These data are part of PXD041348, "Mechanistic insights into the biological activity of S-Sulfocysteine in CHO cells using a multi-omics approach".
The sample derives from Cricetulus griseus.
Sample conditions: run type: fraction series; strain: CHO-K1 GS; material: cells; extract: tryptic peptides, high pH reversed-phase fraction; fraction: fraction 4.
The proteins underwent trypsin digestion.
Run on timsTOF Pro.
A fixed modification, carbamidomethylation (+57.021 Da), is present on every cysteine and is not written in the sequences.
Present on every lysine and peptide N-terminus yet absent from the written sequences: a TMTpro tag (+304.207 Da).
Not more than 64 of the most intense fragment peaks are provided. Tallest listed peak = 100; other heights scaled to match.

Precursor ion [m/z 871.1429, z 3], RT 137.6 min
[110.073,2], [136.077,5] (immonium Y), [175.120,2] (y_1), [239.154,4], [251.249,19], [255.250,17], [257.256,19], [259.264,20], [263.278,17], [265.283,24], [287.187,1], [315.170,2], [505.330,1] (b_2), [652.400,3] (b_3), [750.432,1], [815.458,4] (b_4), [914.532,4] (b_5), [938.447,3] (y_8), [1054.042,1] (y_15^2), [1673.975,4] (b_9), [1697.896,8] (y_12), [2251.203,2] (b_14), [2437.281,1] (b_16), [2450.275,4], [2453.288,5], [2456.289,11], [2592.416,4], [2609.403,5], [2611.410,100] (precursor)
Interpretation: SIFYVPETKPSMFDVSR, highly likely, 90%
Monoisotopic mass: 2610.4013 Da
Matched intensity: 47%
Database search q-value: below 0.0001
Order taken from the database: S1-I2, P6-K9, P10-D14, V15-S16